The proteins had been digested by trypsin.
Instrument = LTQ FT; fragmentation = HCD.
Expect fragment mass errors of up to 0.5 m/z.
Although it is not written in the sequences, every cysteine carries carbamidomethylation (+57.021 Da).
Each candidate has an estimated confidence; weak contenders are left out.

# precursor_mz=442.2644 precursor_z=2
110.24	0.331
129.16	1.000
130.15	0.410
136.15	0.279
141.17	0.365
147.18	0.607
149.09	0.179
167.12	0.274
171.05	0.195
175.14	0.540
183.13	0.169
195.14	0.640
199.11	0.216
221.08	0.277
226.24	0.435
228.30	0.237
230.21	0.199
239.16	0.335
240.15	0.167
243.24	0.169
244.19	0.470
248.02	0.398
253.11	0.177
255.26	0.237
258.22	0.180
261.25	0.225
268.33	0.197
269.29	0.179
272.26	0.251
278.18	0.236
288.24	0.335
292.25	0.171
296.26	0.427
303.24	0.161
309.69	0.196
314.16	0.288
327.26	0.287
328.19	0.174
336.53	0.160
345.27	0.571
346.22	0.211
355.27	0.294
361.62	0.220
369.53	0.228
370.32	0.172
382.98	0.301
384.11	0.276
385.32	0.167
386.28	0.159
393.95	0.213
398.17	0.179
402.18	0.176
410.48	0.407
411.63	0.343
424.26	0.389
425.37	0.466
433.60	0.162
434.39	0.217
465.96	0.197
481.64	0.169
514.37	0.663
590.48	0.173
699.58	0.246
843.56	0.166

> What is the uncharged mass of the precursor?
Taking the proton mass 1.00728 off the m/z and then multiplying by 2 gives 882.514 Da.

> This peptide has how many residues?
Number of residues: 8.

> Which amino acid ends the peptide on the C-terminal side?
The residue is lysine (K).

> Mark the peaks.
| m/z | ion |
|---|---|
| 147.18 | y1 |
| 345.27 | y3 |
| 226.24 | b2 |
| 355.27 | b3 |
| 129.16 | y1-H2O |
| 327.26 | a3 or y3-H2O |
| 433.60 | precursor-H2O++ |

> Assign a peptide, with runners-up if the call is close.
KPEALPTK (90%)

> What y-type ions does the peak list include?
y1 and y3.

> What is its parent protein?
Tripartite motif-containing protein 6 (TRIM6, Q9C030), residues 266 to 273.

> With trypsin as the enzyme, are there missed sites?
Count: 0.